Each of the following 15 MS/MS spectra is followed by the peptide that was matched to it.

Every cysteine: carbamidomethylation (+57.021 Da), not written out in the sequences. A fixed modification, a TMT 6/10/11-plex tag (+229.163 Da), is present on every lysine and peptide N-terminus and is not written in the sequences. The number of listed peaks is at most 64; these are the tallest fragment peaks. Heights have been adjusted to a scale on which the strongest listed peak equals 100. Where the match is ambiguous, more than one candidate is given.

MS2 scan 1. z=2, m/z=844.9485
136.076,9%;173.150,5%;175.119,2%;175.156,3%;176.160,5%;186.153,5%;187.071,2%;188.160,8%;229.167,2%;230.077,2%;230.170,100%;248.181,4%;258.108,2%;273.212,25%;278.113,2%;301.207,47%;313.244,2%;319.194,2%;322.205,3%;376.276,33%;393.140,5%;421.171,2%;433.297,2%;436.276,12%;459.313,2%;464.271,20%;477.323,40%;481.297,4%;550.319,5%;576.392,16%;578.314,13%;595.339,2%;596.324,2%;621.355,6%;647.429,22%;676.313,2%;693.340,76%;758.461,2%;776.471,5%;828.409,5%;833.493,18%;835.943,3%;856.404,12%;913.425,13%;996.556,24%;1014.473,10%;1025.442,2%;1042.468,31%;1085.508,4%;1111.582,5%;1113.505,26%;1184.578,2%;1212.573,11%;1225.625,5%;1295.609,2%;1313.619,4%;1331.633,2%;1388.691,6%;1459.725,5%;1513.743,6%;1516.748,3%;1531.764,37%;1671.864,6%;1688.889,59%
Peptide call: AYNDYGEAVTK
Conf.: 99%
Competing matches: -
Molecular formula: C70[13C]8H119N15[15N]2O24; Calculated mass: 1687.8823 Da; Explained intensity: 85%; Stretches of unproven order: none
Assigned peaks:
- 376.276: y1
- 477.323: y2
- 576.392: y3
- 647.429: y4
- 776.471: y5
- 833.493: y6
- 996.556: y7
- 1111.582: y8
- 1225.625: y9
- 1388.691: y10
- 301.207: b1
- 464.271: b2
- 578.314: b3
- 693.340: b4
- 856.404: b5
- 913.425: b6
- 1042.468: b7
- 1113.505: b8
- 1212.573: b9
- 1313.619: b10
- 459.313: y2-H2O
- 758.461: y5-H2O
- 676.313: b4-NH3
- 1025.442: b7-NH3
- 1295.609: b10-H2O
- 273.212: a1
- 436.276: a2
- 550.319: a3
- 828.409: a5
- 1014.473: a7
- 1085.508: a8
- 1184.578: a9
- 835.943: prec-H2O²⁺
- 1688.889: prec
- 187.071: internal GE
- 230.077: internal ND
- 258.108: internal GEA
- 278.113: internal YN
- 393.140: internal YND
- 421.171: internal YGEA
- 136.076: immonium Y
- 230.170: intact tag

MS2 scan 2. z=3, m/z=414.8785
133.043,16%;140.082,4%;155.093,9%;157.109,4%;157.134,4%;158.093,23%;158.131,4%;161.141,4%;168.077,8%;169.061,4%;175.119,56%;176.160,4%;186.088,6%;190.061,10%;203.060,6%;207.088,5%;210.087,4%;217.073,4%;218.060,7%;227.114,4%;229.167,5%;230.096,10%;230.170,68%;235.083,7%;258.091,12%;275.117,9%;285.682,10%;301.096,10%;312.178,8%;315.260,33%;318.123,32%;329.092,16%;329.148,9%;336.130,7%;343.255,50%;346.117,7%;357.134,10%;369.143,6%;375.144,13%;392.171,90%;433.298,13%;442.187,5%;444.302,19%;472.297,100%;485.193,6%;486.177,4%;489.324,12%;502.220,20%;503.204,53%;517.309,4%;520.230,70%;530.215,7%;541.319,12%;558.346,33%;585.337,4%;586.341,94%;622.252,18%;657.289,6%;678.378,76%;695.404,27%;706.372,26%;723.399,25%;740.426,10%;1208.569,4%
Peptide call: IENHQGCR
Conf.: 99%
Competing matches: -
Molecular formula: C47[13C]4H84N17[15N]O16S; Calculated mass: 1241.6138 Da; Explained intensity: 72%; Stretches of unproven order: none
Assigned peaks:
- 175.119: y1
- 168.077: y2²⁺
- 392.171: y3
- 520.230: y4
- 657.289: y5
- 329.148: y5²⁺
- 343.255: b1
- 472.297: b2
- 586.341: b3
- 723.399: b4
- 157.109: y1-H2O
- 158.093: y1-NH3
- 318.123: y2-NH3
- 375.144: y3-NH3
- 502.220: y4-H2O
- 503.204: y4-NH3
- 706.372: b4-NH3
- 315.260: a1
- 444.302: a2
- 558.346: a3
- 695.404: a4
- 186.088: internal QG
- 218.060: internal GC
- 346.117: internal QGC
- 133.043: immonium C(cam)
- 230.170: intact tag

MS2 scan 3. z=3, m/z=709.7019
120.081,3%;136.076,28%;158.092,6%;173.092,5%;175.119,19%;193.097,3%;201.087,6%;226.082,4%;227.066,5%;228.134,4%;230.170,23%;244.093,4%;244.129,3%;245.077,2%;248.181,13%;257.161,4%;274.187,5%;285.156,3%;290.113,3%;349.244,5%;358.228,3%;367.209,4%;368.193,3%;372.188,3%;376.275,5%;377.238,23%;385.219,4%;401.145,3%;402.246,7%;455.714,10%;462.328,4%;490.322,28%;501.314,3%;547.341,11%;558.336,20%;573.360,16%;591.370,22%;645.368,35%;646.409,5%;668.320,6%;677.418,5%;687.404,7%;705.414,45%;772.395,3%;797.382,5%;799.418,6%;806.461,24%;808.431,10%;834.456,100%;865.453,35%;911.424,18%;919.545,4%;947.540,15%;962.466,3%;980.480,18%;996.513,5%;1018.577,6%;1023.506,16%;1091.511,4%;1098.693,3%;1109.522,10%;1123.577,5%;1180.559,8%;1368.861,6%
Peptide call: FLTNELAEDGYSGVQVR
Conf.: 99%
Competing matches: -
Molecular formula: C91[13C]4H148N23[15N]O31; Calculated mass: 2126.0847 Da; Explained intensity: 81%; Stretches of unproven order: none
Assigned peaks:
- 175.119: y1
- 274.187: y2
- 402.246: y3
- 501.314: y4
- 558.336: y5
- 645.368: y6
- 808.431: y7
- 865.453: y8
- 980.480: y9
- 1109.522: y10
- 1180.559: y11
- 377.238: b1
- 490.322: b2
- 591.370: b3
- 705.414: b4
- 834.456: b5
- 947.540: b6
- 1018.577: b7
- 158.092: y1-NH3
- 257.161: y2-NH3
- 385.219: y3-NH3
- 962.466: y9-H2O
- 1091.511: y10-H2O
- 573.360: b3-H2O
- 687.404: b4-H2O
- 349.244: a1
- 462.328: a2
- 677.418: a4
- 806.461: a5
- 919.545: a6
- 173.092: internal AE-CO
- 201.087: internal AE
- 226.082: internal NE-H2O
- 227.066: internal ED-H2O
- 228.134: internal VQ
- 244.093: internal NE
- 244.129: internal SGV
- 245.077: internal ED
- 285.156: internal GVQ
- 372.188: internal SGVQ
- 120.081: immonium F
- 136.076: immonium Y
- 230.170: intact tag

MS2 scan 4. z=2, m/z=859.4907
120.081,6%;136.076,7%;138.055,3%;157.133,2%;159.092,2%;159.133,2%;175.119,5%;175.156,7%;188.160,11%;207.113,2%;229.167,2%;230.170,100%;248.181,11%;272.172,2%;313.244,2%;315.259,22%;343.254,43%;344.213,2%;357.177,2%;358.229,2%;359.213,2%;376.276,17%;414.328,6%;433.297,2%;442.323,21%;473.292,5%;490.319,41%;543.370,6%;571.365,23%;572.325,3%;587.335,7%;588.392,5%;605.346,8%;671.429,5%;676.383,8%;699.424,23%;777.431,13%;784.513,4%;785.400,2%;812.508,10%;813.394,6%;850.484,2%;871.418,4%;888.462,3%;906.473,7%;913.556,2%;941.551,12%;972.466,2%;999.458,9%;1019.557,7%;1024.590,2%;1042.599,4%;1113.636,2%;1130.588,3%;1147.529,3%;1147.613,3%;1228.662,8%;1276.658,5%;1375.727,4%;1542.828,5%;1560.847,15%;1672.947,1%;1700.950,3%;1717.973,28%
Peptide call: LVEQLESAENK
Conf.: 99%
Competing matches: -
Molecular formula: C69[13C]8H130N16[15N]2O25; Calculated mass: 1716.9664 Da; Explained intensity: 73%; Stretches of unproven order: S7-E9
Assigned peaks:
- 376.276: y1
- 490.319: y2
- 777.431: y5
- 906.473: y6
- 1019.557: y7
- 1147.613: y8
- 1276.658: y9
- 1375.727: y10
- 343.254: b1
- 442.323: b2
- 571.365: b3
- 699.424: b4
- 812.508: b5
- 941.551: b6
- 1228.662: b9
- 473.292: y2-NH3
- 888.462: y6-H2O
- 1130.588: y8-NH3
- 315.259: a1
- 414.328: a2
- 543.370: a3
- 671.429: a4
- 784.513: a5
- 913.556: a6
- 850.484: prec-H2O²⁺
- 1717.973: prec
- 357.177: internal VEQ
- 230.170: intact tag

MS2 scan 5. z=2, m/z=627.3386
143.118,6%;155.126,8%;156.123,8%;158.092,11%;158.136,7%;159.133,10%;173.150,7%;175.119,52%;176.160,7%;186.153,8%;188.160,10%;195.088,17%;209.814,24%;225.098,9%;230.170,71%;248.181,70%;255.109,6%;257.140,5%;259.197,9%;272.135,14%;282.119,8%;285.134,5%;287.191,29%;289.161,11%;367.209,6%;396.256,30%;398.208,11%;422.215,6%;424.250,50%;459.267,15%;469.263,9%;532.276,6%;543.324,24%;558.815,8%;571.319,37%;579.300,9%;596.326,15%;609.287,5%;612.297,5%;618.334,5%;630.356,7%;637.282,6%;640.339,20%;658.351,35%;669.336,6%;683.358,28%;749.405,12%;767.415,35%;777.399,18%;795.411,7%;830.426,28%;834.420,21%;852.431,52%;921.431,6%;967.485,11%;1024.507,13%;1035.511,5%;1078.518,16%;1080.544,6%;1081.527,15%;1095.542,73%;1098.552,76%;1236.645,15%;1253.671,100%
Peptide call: GHFSHGLNR
Conf.: 99%
Competing matches: -
Molecular formula: C52[13C]4H85N18[15N]O14; Calculated mass: 1252.6628 Da; Explained intensity: 64%; Stretches of unproven order: none
Assigned peaks:
- 175.119: y1
- 289.161: y2
- 459.267: y4
- 596.326: y5
- 683.358: y6
- 830.426: y7
- 967.485: y8
- 287.191: b1
- 424.250: b2
- 571.319: b3
- 658.351: b4
- 795.411: b5
- 398.208: b5²⁺
- 852.431: b6
- 158.092: y1-NH3
- 272.135: y2-NH3
- 579.300: y5-NH3
- 640.339: b4-H2O
- 777.399: b5-H2O
- 834.420: b6-H2O
- 259.197: a1
- 396.256: a2
- 543.324: a3
- 630.356: a4
- 767.415: a5
- 618.334: prec-H2O²⁺
- 1253.671: prec
- 195.088: internal HG
- 225.098: internal SH
- 257.140: internal HF-CO
- 282.119: internal SHG
- 285.134: internal HF
- 422.215: internal HGLN
- 230.170: intact tag

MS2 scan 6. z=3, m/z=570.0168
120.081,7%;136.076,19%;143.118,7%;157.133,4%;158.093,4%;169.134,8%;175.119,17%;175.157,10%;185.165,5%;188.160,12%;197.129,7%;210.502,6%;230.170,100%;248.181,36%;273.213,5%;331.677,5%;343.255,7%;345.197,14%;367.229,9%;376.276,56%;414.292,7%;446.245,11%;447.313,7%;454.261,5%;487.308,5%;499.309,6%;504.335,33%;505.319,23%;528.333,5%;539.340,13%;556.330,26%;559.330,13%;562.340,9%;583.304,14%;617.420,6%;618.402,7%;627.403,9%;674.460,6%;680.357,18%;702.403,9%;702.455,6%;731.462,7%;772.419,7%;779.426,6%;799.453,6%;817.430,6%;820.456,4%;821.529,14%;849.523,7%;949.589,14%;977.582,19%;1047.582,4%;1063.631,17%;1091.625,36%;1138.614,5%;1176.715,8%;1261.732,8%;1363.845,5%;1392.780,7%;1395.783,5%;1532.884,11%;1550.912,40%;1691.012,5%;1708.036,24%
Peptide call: DKFQNIGAK
Conf.: 99%
Competing matches: -
Molecular formula: C69[13C]12H133N16[15N]3O20; Calculated mass: 1707.0288 Da; Explained intensity: 47%; Stretches of unproven order: none
Assigned peaks:
- 376.276: y1
- 447.313: y2
- 504.335: y3
- 617.420: y4
- 731.462: y5
- 1363.845: y8
- 345.197: b1
- 702.455: b2
- 849.523: b3
- 977.582: b4
- 1091.625: b5
- 1261.732: b7
- 487.308: y3-NH3
- 674.460: a2
- 821.529: a3
- 949.589: a4
- 1063.631: a5
- 1708.036: prec
- 120.081: immonium F
- 230.170: intact tag

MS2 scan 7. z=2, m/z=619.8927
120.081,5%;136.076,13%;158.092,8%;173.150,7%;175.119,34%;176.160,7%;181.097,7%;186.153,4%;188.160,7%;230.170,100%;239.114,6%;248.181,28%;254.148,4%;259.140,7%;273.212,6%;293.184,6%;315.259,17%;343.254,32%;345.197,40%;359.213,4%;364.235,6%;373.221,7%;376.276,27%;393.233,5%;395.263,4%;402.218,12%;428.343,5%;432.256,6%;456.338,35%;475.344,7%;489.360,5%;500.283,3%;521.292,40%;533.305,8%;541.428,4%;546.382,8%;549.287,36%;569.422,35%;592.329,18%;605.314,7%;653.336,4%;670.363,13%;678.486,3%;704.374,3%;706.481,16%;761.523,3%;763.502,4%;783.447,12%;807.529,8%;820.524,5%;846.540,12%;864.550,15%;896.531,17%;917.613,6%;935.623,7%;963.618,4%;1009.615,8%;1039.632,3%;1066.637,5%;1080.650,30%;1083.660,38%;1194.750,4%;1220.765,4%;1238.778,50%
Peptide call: LLIHTGVTR
Conf.: 99%
Competing matches: -
Molecular formula: C53[13C]4H100N15[15N]O14; Calculated mass: 1237.7709 Da; Explained intensity: 52%; Stretches of unproven order: none
Assigned peaks:
- 175.119: y1
- 432.256: y4
- 533.305: y5
- 670.363: y6
- 783.447: y7
- 896.531: y8
- 343.254: b1
- 456.338: b2
- 569.422: b3
- 706.481: b4
- 807.529: b5
- 864.550: b6
- 963.618: b7
- 158.092: y1-NH3
- 259.140: y2-NH3
- 653.336: y6-NH3
- 395.263: b5-H2O²⁺
- 846.540: b6-H2O
- 315.259: a1
- 428.343: a2
- 541.428: a3
- 678.486: a4
- 935.623: a7
- 1238.778: prec
- 364.235: internal LIH
- 230.170: intact tag

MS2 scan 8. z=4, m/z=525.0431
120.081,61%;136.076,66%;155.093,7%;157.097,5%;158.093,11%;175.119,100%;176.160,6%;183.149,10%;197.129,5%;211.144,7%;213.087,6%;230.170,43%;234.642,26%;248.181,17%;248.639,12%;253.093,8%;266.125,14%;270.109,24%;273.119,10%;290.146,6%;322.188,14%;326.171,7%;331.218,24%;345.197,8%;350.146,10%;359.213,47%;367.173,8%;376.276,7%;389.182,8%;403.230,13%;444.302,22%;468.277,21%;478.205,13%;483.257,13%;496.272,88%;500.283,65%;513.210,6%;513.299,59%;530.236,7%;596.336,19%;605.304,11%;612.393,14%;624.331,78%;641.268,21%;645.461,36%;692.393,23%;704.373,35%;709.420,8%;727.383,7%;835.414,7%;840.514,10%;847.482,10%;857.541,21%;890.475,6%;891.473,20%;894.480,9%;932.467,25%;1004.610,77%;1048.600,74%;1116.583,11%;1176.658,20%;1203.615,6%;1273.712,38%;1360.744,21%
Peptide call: EHQISPGDFPDIKR
Conf.: 99%
Competing matches: -
Molecular formula: C88[13C]8H151N23[15N]2O27; Calculated mass: 2096.1420 Da; Explained intensity: 52%; Stretches of unproven order: G7-D8, P10-D11, I12-K13
Assigned peaks:
- 175.119: y1
- 645.461: y3
- 857.541: y5
- 1004.610: y6
- 1176.658: y8
- 1273.712: y9
- 1360.744: y10
- 359.213: b1
- 496.272: b2
- 248.639: b2²⁺
- 624.331: b3
- 158.093: y1-NH3
- 840.514: y5-NH3
- 331.218: a1
- 468.277: a2
- 596.336: a3
- 213.087: internal PD
- 266.125: internal HQ
- 270.109: internal PGD
- 326.171: internal PDI
- 120.081: immonium F
- 230.170: intact tag

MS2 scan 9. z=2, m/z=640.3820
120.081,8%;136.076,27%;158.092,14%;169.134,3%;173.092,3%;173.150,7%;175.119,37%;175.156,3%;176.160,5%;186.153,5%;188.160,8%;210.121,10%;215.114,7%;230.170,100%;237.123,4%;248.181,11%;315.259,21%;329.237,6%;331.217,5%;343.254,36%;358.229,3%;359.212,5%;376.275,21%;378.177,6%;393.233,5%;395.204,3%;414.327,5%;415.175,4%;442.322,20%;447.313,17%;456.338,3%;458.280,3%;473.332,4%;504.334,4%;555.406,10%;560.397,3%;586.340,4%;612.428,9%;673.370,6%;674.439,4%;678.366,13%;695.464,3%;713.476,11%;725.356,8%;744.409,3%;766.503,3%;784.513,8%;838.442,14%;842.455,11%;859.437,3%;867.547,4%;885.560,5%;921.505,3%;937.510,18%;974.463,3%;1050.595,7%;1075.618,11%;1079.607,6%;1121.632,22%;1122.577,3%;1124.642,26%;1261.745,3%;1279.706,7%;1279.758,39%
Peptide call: LVLGTATYGR
Conf.: 99%
Competing matches: -
Molecular formula: C55[13C]4H99N14[15N]O16; Calculated mass: 1278.7499 Da; Explained intensity: 59%; Stretches of unproven order: Y8-G9
Assigned peaks:
- 175.119: y1
- 395.204: y3
- 725.356: y7
- 838.442: y8
- 937.510: y9
- 343.254: b1
- 442.322: b2
- 555.406: b3
- 612.428: b4
- 713.476: b5
- 784.513: b6
- 885.560: b7
- 158.092: y1-NH3
- 215.114: y2-NH3
- 378.177: y3-NH3
- 695.464: b5-H2O
- 766.503: b6-H2O
- 867.547: b7-H2O
- 315.259: a1
- 414.327: a2
- 1279.758: prec
- 136.076: immonium Y
- 230.170: intact tag

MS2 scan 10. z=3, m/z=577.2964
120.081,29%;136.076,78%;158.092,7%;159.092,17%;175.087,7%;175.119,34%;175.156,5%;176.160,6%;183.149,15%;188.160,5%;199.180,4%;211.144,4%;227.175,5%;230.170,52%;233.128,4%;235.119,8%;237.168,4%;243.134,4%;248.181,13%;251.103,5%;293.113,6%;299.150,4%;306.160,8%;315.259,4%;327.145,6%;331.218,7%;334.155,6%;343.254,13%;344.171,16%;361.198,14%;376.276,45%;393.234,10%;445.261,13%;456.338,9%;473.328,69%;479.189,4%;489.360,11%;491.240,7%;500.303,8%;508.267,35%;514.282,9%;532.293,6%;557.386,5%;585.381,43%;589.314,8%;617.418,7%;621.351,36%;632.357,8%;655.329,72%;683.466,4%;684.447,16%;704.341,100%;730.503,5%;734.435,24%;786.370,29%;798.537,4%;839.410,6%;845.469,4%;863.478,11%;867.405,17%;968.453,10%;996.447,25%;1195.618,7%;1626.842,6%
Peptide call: TNSGDYELLFWR
Conf.: 99%
Competing matches: -
Molecular formula: C77[13C]4H117N18[15N]O23; Calculated mass: 1728.8674 Da; Explained intensity: 56%; Stretches of unproven order: none
Assigned peaks:
- 175.119: y1
- 361.198: y2
- 508.267: y3
- 621.351: y4
- 734.435: y5
- 863.478: y6
- 331.218: b1
- 445.261: b2
- 532.293: b3
- 589.314: b4
- 704.341: b5
- 867.405: b6
- 996.447: b7
- 158.092: y1-NH3
- 344.171: y2-NH3
- 491.240: y3-NH3
- 845.469: y6-H2O
- 514.282: b3-H2O
- 839.410: a6
- 968.453: a7
- 199.180: internal LL-CO
- 227.175: internal LL
- 243.134: internal EL
- 293.113: internal YE
- 306.160: internal FW-CO
- 334.155: internal FW
- 120.081: immonium F
- 136.076: immonium Y
- 159.092: immonium W
- 230.170: intact tag

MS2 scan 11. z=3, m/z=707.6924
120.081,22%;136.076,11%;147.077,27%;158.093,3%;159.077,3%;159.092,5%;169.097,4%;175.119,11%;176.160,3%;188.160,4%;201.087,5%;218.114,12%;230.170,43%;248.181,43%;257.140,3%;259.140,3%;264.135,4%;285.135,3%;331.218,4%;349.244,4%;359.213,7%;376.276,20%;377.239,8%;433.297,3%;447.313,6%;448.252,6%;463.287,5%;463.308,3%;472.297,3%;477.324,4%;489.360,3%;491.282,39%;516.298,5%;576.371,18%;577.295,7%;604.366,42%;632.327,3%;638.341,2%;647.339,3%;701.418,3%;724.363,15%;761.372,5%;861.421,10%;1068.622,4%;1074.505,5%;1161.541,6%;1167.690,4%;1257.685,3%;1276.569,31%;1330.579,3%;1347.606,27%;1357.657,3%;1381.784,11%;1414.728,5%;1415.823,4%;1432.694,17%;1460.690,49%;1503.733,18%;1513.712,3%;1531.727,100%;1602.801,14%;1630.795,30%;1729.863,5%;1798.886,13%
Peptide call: FNLPPSVM[Oxidation]EHFETATR
Conf.: 98%
Competing matches: -
Molecular formula: C92[13C]4H146N23[15N]O28S; Calculated mass: 2120.0564 Da; Explained intensity: 34%; Stretches of unproven order: P5-E9, T13-T15
Assigned peaks:
- 175.119: y1
- 448.252: y4
- 577.295: y5
- 724.363: y6
- 861.421: y7
- 1630.795: y14
- 377.239: b1
- 491.282: b2
- 604.366: b3
- 701.418: b4
- 158.093: y1-NH3
- 259.140: y2-NH3
- 349.244: a1
- 463.287: a2
- 576.371: a3
- 120.081: immonium F
- 230.170: intact tag

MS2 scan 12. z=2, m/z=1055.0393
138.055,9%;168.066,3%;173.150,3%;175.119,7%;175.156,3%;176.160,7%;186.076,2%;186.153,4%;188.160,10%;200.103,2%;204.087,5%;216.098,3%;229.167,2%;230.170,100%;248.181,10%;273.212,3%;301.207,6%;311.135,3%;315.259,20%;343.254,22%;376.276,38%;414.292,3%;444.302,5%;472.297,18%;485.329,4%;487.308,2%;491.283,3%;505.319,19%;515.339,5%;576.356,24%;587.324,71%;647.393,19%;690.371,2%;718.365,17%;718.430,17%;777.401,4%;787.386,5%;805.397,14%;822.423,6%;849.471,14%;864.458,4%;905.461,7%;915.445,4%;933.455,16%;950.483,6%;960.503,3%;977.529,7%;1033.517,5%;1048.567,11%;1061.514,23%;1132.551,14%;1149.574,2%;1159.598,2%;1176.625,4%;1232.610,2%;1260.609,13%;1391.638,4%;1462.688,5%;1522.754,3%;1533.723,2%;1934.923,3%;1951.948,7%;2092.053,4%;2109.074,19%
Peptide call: IEDMSQQAQMAAAEK
Conf.: 99%
Competing matches: -
Molecular formula: C82[13C]8H151N21[15N]2O30S2; Calculated mass: 2108.0648 Da; Explained intensity: 82%; Stretches of unproven order: none
Assigned peaks:
- 376.276: y1
- 505.319: y2
- 576.356: y3
- 647.393: y4
- 718.430: y5
- 849.471: y6
- 977.529: y7
- 1048.567: y8
- 1176.625: y9
- 1522.754: y12
- 343.254: b1
- 472.297: b2
- 587.324: b3
- 718.365: b4
- 805.397: b5
- 933.455: b6
- 1061.514: b7
- 1132.551: b8
- 1260.609: b9
- 1391.638: b10
- 1462.688: b11
- 1533.723: b12
- 487.308: y2-H2O
- 960.503: y7-NH3
- 1159.598: y9-NH3
- 787.386: b5-H2O
- 915.445: b6-H2O
- 315.259: a1
- 444.302: a2
- 690.371: a4
- 777.401: a5
- 905.461: a6
- 1033.517: a7
- 1232.610: a9
- 2109.074: prec
- 200.103: internal QA
- 216.098: internal SQ
- 230.170: intact tag

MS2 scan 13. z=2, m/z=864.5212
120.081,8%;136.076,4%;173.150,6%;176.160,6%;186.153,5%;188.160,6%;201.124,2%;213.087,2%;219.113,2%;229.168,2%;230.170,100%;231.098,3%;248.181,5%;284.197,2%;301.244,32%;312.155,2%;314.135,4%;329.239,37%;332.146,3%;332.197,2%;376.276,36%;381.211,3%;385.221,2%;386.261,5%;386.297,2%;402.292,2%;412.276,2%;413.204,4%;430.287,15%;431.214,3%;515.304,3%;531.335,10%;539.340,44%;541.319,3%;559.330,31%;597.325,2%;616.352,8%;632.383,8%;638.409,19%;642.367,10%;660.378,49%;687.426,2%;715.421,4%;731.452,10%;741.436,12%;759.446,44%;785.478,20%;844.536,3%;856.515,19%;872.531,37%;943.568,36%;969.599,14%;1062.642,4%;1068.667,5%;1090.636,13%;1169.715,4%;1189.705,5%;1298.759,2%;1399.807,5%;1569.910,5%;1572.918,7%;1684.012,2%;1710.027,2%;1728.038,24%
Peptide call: VTETVLAFVYK
Conf.: 99%
Competing matches: -
Molecular formula: C77[13C]8H136N14[15N]2O21; Calculated mass: 1727.0275 Da; Explained intensity: 90%; Stretches of unproven order: none
Assigned peaks:
- 376.276: y1
- 539.340: y2
- 638.409: y3
- 785.478: y4
- 856.515: y5
- 969.599: y6
- 1068.667: y7
- 1169.715: y8
- 1298.759: y9
- 1399.807: y10
- 329.239: b1
- 430.287: b2
- 559.330: b3
- 660.378: b4
- 759.446: b5
- 872.531: b6
- 943.568: b7
- 1090.636: b8
- 1189.705: b9
- 412.276: b2-H2O
- 541.319: b3-H2O
- 642.367: b4-H2O
- 741.436: b5-H2O
- 301.244: a1
- 402.292: a2
- 531.335: a3
- 632.383: a4
- 731.452: a5
- 844.536: a6
- 1062.642: a8
- 1728.038: prec
- 201.124: internal TV
- 213.087: internal TE-H2O
- 219.113: internal AF
- 231.098: internal TE
- 284.197: internal VLA
- 314.135: internal TET-H2O
- 332.146: internal TET
- 332.197: internal LAF
- 431.214: internal TETV
- 120.081: immonium F
- 136.076: immonium Y
- 230.170: intact tag

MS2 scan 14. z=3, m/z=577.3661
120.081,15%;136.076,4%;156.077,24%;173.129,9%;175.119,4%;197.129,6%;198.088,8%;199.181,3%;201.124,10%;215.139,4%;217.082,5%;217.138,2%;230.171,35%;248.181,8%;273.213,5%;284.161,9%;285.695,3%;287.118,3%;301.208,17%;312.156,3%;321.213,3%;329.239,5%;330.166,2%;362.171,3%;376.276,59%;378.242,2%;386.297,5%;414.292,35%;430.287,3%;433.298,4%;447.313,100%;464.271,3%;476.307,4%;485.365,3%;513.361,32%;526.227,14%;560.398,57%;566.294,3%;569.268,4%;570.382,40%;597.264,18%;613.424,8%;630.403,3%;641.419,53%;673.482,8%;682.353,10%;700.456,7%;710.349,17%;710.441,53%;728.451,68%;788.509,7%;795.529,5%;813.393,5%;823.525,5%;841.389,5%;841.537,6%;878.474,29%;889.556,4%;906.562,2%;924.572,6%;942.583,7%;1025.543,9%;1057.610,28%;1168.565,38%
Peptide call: AIVGASLTDILAK
Conf.: 99%
Competing matches: -
Molecular formula: C73[13C]8H142N16[15N]2O22; Calculated mass: 1729.0755 Da; Explained intensity: 72%; Stretches of unproven order: none
Assigned peaks:
- 376.276: y1
- 447.313: y2
- 560.398: y3
- 673.482: y4
- 788.509: y5
- 889.556: y6
- 301.208: b1
- 414.292: b2
- 513.361: b3
- 570.382: b4
- 641.419: b5
- 728.451: b6
- 841.537: b7
- 942.583: b8
- 1057.610: b9
- 430.287: y2-NH3
- 710.441: b6-H2O
- 823.525: b7-H2O
- 924.572: b8-H2O
- 273.213: a1
- 386.297: a2
- 485.365: a3
- 613.424: a5
- 700.456: a6
- 173.129: internal SL-CO
- 197.129: internal LT-H2O
- 201.124: internal SL
- 215.139: internal LT
- 217.082: internal TD
- 312.156: internal LTD-H2O
- 330.166: internal LTD
- 230.171: intact tag

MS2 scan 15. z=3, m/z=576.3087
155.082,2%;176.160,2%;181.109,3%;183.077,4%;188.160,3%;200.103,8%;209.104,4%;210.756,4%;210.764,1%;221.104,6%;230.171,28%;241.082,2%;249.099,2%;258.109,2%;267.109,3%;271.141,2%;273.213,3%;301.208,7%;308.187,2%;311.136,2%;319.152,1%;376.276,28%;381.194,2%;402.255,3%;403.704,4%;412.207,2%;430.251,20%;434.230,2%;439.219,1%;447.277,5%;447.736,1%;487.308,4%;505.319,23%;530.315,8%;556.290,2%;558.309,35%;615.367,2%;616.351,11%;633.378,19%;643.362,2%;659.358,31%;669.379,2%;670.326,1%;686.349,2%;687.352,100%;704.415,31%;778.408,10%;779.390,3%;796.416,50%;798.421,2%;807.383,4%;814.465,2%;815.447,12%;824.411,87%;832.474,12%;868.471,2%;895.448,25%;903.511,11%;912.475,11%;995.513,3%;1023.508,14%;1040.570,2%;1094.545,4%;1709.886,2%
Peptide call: AEQEHAQAQEK
Conf.: 99%
Competing matches: -
Molecular formula: C67[13C]8H121N19[15N]2O25; Calculated mass: 1725.9052 Da; Explained intensity: 89%; Stretches of unproven order: none
Assigned peaks:
- 376.276: y1
- 505.319: y2
- 633.378: y3
- 704.415: y4
- 832.474: y5
- 903.511: y6
- 1040.570: y7
- 301.208: b1
- 430.251: b2
- 558.309: b3
- 687.352: b4
- 824.411: b5
- 895.448: b6
- 1023.508: b7
- 1094.545: b8
- 487.308: y2-H2O
- 615.367: y3-H2O
- 616.351: y3-NH3
- 308.187: y3-H2O²⁺
- 814.465: y5-H2O
- 815.447: y5-NH3
- 670.326: b4-NH3
- 807.383: b5-NH3
- 403.704: b5-H2O²⁺
- 439.219: b6-H2O²⁺
- 273.213: a1
- 402.255: a2
- 530.315: a3
- 659.358: a4
- 796.416: a5
- 995.513: a7
- 181.109: internal HA-CO
- 200.103: internal AQ
- 209.104: internal HA
- 249.099: internal EH-H2O
- 258.109: internal EQ
- 267.109: internal EH
- 271.141: internal AQA
- 230.171: intact tag

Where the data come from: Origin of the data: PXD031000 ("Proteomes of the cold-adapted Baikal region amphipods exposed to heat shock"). Whole animals (pooled for small species); reduction with TCEP, alkylation with IAA, trypsin digestion and TMT 10-plex labelling on SP3 beads; nano-UPLC C18 150-min gradient, chip-based ESI, Q Exactive HCD. Digested with trypsin. Run on Q Exactive. Fragment m/z values are singly charged equivalents where a charge could be assigned, and as recorded otherwise.